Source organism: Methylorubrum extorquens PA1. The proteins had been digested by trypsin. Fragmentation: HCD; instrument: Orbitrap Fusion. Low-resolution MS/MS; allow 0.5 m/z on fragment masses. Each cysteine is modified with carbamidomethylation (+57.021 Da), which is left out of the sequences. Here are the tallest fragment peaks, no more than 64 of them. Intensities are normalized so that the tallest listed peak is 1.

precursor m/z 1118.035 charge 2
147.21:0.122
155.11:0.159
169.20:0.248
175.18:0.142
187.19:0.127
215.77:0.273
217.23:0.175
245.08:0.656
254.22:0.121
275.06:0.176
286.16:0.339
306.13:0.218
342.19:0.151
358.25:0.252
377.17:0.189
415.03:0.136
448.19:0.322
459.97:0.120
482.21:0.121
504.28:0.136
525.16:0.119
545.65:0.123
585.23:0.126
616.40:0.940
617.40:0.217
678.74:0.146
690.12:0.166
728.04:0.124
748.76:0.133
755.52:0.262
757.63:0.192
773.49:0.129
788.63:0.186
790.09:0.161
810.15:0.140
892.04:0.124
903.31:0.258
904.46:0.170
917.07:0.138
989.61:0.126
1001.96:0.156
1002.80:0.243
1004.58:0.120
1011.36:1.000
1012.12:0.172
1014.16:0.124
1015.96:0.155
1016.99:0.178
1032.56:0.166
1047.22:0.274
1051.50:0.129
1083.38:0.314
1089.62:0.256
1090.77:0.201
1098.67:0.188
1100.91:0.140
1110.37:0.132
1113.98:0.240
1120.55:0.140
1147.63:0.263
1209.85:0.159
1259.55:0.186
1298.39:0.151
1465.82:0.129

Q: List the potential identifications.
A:
1. LMLIDGQGNFGSVDGDPAAAMR	very strong

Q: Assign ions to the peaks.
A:
175.18  y(1)
306.13  y(2)
377.17  y(3)
448.19  y(4)
616.40  y(6)
903.31  y(9)
245.08  b(2)
358.25  b(3)
217.23  a(2)
1089.62  b(10) or y(11)
617.40  y(6) iso1
904.46  y(9) iso1